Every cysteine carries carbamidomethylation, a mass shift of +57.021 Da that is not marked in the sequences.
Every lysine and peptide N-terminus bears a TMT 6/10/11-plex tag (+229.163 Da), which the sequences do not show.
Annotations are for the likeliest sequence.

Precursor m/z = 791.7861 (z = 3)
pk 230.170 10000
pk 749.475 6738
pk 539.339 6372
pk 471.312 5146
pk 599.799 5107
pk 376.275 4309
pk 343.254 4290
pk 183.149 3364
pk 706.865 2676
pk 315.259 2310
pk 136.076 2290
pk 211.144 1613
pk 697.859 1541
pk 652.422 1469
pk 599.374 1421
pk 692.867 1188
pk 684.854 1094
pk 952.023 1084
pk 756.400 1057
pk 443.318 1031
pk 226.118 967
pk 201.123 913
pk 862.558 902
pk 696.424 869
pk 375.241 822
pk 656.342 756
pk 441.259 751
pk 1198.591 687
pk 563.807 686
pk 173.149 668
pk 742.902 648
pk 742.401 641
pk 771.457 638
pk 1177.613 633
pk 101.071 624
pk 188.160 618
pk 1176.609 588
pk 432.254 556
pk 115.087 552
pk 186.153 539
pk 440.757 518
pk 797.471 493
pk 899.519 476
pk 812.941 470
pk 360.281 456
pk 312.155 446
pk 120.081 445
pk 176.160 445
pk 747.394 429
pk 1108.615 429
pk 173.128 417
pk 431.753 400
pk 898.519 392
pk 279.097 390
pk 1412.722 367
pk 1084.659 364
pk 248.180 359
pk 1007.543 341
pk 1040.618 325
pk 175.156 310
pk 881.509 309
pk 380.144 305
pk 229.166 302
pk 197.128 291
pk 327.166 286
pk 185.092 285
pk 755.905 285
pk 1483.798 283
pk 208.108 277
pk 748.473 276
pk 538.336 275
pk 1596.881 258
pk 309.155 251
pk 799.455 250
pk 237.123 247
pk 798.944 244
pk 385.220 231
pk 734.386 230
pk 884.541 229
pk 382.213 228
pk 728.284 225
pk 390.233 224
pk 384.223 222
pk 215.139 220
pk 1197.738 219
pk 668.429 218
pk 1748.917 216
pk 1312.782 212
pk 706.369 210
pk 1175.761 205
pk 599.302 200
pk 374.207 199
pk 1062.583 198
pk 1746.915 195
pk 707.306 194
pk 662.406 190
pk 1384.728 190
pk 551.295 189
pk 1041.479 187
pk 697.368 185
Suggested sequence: not identified
Observed mass: 2372.336 Da

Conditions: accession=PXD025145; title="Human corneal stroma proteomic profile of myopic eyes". The sample was sourced from Homo sapiens. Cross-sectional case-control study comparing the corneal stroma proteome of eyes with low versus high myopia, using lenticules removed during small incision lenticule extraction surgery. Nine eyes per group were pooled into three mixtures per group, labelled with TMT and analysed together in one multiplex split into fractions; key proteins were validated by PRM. Proteins were proteolysed with trypsin. Fragment spectra were generated by HCD and measured on Q Exactive.